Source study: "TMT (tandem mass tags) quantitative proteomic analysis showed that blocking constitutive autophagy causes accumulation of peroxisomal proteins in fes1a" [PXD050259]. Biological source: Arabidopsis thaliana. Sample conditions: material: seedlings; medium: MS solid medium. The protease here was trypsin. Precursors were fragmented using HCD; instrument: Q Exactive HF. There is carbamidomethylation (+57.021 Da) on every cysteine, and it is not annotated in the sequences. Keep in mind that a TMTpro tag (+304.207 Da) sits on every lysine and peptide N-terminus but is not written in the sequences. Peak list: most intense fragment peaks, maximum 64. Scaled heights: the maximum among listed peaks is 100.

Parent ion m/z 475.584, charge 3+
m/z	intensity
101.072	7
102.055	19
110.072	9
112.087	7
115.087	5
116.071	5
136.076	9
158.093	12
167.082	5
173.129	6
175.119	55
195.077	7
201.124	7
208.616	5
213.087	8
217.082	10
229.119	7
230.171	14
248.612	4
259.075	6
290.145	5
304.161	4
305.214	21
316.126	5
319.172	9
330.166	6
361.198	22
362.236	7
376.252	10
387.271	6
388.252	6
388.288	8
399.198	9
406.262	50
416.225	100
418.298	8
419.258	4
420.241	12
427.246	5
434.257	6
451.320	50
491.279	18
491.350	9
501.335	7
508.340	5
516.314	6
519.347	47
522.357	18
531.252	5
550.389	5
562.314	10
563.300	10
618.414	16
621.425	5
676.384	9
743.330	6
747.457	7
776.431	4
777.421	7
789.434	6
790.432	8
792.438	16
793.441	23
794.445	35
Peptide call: TIVEM(+15.99)DPGSR (99%)
Modified residues: oxidation on M5 | Calculated mass: 1423.7302 Da | Observed mass: 1423.730 Da | Residues whose order the peaks leave open: G8-S9
Assigned peaks:
m/z 175.12: y1
m/z 319.17: y3
m/z 416.23: y4
m/z 208.62: y4++
m/z 531.25: y5
m/z 406.26: b1
m/z 519.35: b2
m/z 618.41: b3
m/z 747.46: b4
m/z 158.09: y1-NH3
m/z 399.20: y4-NH3
m/z 743.33: y7-CH4SO
m/z 501.34: b2-H2O
m/z 491.35: a2
m/z 102.06: Imm-E
m/z 112.09: Imm-R-NH3
m/z 305.21: whole tag